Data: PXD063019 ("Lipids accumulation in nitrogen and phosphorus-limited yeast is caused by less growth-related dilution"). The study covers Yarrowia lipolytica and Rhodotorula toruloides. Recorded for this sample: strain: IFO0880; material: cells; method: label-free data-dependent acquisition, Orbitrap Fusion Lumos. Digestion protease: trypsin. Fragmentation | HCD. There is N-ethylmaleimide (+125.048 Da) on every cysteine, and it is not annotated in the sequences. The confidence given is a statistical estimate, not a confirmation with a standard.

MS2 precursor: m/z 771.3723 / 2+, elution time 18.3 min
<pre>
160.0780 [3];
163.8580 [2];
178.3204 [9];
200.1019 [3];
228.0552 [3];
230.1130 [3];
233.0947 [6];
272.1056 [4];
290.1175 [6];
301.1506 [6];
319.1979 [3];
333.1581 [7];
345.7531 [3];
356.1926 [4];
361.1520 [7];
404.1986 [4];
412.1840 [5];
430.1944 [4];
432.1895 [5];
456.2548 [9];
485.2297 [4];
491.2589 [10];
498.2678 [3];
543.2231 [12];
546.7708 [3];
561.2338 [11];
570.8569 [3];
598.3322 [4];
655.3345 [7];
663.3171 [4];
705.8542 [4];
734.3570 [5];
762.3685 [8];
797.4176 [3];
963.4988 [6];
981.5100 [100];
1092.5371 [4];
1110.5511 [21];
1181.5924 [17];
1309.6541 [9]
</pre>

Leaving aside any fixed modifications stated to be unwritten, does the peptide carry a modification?
None.

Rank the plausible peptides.
MTGAAEPSAQAAHATK (0.99)

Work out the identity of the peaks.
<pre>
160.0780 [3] [?];
163.8580 [2] [?];
178.3204 [9] [?];
200.1019 [3] [internal-AQ];
228.0552 [3] [?];
230.1130 [3] [internal-TGA];
233.0947 [6] [b2];
272.1056 [4] [b3-H2O];
290.1175 [6] [b3];
301.1506 [6] [internal-TGAA];
319.1979 [3] [y3];
333.1581 [7] [a4];
345.7531 [3] [?];
356.1926 [4] [?];
361.1520 [7] [b4];
404.1986 [4] [a5];
412.1840 [5] [?];
430.1944 [4] [?];
432.1895 [5] [b5];
456.2548 [9] [y4];
485.2297 [4] [?];
491.2589 [10] [y10²⁺];
498.2678 [3] [?];
543.2231 [12] [b6-H2O];
546.7708 [3] [y11-H2O²⁺];
561.2338 [11] [b6];
570.8569 [3] [?];
598.3322 [4] [y6];
655.3345 [7] [y14²⁺];
663.3171 [4] [?];
705.8542 [4] [y15²⁺];
734.3570 [5] [?];
762.3685 [8] [p-H2O²⁺];
797.4176 [3] [y8];
963.4988 [6] [y10-H2O];
981.5100 [100] [y10];
1092.5371 [4] [y11-H2O];
1110.5511 [21] [y11];
1181.5924 [17] [y12];
1309.6541 [9] [y14]
</pre>

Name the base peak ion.
For m/z 981.5100, the assignment is y10: the last 10 residues (PSAQAAHATK), charge 1+.

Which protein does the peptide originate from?
[histone H3]-trimethyl-L-lysine(9) demethylase (FGENESH: predicted gene_4.59, A0A0K3CCW9, Rhodotorula toruloides), residues 1 to 16.

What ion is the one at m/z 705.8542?
At m/z 705.8542 the ion is y15²⁺, which denotes the last 15 residues (TGAAEPSAQAAHATK), charge 2+.

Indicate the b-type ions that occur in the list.
b2, b3, b4, b5 and b6.